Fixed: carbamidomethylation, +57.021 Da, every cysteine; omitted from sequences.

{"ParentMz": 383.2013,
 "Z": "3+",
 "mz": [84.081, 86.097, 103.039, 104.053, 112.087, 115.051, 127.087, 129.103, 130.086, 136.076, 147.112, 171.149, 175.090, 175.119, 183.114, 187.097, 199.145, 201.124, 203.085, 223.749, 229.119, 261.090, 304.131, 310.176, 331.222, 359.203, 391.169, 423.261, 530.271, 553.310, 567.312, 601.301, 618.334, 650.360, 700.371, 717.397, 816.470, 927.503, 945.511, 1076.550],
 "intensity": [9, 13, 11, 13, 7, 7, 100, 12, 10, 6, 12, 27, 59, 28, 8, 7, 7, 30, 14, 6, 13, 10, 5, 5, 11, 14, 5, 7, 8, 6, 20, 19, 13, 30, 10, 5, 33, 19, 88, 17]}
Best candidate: AMEVVASERR, secure
Chemical formula: C46H82N16O16S | Monoisotopic mass: 1146.5815 Da | Bond coverage: 8 of 9 | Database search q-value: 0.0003 | Organism: Saccharomyces cerevisiae | Order taken from the database: S7-E8
Identified fragments:
945.51	y8
175.09	a2
816.47	y7
201.12	internal EV-CO
175.12	y1
171.15	internal VV-CO
927.50	y8-H2O
601.30	b6
1076.55	y9
359.20	y6++
203.09	b2
104.05	imm M
618.33	y5
229.12	internal EV
331.22	y2
700.37	y6-NH3
261.09	internal ME
530.27	b5
112.09	imm R-NH3
199.15	internal VV
304.13	a3
717.40	y6

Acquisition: Species listed for the study: Chlamydomonas reinhardtii and Saccharomyces cerevisiae. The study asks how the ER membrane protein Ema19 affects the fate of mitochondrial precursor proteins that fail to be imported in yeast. Yeast grown in full glucose medium, glass-bead lysis, GFP-Trap pull-down, on-bead trypsin digest, C18 stage tips; 30 cm C18 column, 90 min gradient, Q Exactive HF, data-dependent top15 HCD. Sample conditions: material: cell lysate; medium: full medium with 2% glucose; extract: GFP-Trap co-immunoprecipitation, on-bead tryptic digest. Proteins were proteolysed with trypsin. The instrument used was Q Exactive HF. The peak lists were processed by MaxQuant, which moves fragments of known charge to their 1+ m/z.